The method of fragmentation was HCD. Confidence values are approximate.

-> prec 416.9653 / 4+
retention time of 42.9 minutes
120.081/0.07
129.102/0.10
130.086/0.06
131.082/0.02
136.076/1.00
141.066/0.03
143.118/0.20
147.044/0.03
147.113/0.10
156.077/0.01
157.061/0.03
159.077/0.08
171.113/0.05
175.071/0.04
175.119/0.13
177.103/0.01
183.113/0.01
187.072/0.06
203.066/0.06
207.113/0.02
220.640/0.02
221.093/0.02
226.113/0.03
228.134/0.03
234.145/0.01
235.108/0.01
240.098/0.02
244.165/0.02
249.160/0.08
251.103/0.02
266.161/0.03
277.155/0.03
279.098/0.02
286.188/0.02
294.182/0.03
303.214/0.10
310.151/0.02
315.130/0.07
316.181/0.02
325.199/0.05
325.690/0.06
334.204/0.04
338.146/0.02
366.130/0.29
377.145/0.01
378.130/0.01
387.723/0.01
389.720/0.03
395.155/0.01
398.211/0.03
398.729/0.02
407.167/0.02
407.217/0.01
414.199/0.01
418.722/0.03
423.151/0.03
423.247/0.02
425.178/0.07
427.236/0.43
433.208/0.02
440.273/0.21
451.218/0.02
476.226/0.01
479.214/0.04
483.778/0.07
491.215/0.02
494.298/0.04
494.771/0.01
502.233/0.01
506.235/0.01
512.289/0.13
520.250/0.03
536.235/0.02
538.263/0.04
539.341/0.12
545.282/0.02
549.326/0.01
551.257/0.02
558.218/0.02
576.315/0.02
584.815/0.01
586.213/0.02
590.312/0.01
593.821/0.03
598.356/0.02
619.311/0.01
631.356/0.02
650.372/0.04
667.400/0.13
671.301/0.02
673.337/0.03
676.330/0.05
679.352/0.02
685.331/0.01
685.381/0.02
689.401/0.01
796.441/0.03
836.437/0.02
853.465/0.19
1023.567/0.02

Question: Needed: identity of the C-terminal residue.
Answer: R, arginine.

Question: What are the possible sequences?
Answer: {"SDYIYGIGEQVHKR": "99%"}

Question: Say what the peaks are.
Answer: 175.119 y1 +R, 303.214 y2 +K, 440.273 y3 +H, 220.640 y3(2+), 539.341 y4 +V, 667.400 y5 +Q, 334.204 y5(2+), 796.441 y6 +E, 398.729 y6(2+), 853.465 y7 +G, 427.236 y7(2+), 483.778 y8(2+) +I, 1023.567 y9 +G, 512.289 y9(2+), 593.821 y10(2+) +Y, 203.066 b2 +SD, 366.130 b3 +Y, 479.214 b4 +I, 286.188 y2-NH3, 423.247 y3-NH3, 325.690 y5-NH3(2+), 389.720 y6-H2O(2+), 836.437 y7-NH3, 418.722 y7-NH3(2+), 584.815 y10-H2O(2+), 175.071 a2, 451.218 a4, 143.118 int. GI-CO, 159.077 int. GE-CO, 171.113 int. GI, 187.072 int. GE, 221.093 int. YG, 228.134 int. QV, 249.160 int. YI-CO, 251.103 int. DY-CO, 266.161 int. HK, 277.155 int. YI, 279.098 int. DY, 315.130 int. GEQ, 414.199 int. GEQV, 136.076 imm. Y

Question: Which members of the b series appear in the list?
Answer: b2, b3 and b4.